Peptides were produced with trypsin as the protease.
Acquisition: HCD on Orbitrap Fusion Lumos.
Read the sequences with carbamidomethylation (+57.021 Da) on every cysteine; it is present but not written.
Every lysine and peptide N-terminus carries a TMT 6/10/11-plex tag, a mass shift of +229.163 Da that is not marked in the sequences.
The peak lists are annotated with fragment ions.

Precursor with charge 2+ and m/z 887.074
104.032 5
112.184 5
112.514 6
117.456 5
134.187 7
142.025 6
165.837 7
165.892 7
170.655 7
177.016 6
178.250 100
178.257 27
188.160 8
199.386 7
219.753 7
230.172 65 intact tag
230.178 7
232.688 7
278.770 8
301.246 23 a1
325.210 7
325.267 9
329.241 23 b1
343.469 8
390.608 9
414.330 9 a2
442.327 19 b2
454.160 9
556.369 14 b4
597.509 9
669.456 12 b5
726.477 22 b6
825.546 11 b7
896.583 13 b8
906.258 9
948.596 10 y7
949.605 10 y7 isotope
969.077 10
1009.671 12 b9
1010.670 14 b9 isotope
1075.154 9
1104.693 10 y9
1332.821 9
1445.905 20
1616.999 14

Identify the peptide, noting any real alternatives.
VLGGLGVAILSTSK 0.99